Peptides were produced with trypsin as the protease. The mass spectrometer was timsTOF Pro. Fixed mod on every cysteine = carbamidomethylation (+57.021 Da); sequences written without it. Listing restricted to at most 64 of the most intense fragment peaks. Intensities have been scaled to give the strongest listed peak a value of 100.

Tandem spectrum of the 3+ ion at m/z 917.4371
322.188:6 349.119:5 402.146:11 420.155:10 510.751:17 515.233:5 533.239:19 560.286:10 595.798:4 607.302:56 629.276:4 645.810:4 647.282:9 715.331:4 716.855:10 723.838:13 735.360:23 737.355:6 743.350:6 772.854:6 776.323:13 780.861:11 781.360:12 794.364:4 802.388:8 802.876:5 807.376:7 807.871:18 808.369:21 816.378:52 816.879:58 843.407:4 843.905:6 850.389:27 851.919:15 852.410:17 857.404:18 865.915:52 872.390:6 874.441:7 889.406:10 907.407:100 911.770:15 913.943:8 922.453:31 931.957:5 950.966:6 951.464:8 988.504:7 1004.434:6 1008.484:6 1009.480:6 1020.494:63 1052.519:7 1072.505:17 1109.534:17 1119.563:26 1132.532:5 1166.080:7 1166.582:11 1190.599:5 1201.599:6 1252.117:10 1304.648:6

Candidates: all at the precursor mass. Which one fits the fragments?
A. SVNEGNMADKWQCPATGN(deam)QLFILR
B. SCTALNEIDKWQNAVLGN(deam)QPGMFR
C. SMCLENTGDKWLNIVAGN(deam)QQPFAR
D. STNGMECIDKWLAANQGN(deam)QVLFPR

Option B.

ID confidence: 98%
Peaks accounted for: y8 at 907.407, y9 at 1020.494, b14²⁺ M+1 at 816.879, y5 at 607.302, b14²⁺ at 816.378, b15²⁺ at 865.915, b16²⁺ at 922.453, y7 at 850.389, y10 at 1119.563, y6 at 735.360, b14-NH3²⁺ M+1 at 808.369, b5 at 533.239, b14-NH3²⁺ at 807.871, b15-NH3²⁺ at 857.404, y9²⁺ at 510.751, y19²⁺ at 1109.534, b19²⁺ at 1072.505, parent-NH3³⁺ at 911.770, b12²⁺ at 723.838, b7 at 776.323, b13²⁺ M+1 at 781.360, y20²⁺ M+1 at 1166.582, b4-H2O at 402.146, b13²⁺ at 780.861, b8 at 889.406, y22²⁺ at 1252.117, b4 at 420.155, y13²⁺ at 716.855, y10²⁺ at 560.286, b6 at 647.282, b17²⁺ M+1 at 951.464, b16-NH3²⁺ at 913.943, b14-H2O²⁺ at 807.376, y20²⁺ at 1166.080, y18²⁺ at 1052.519, b8-NH3 at 872.390, y2 at 322.188, y12 at 1304.648, b17²⁺ at 950.966, b9 at 1004.434, b18²⁺ at 1008.484, y21²⁺ at 1201.599, y11 at 1190.599, b5-H2O at 515.233, b3 at 349.119, b10 at 1132.532, b6-H2O at 629.276, b12-NH3²⁺ at 715.331, y11²⁺ at 595.798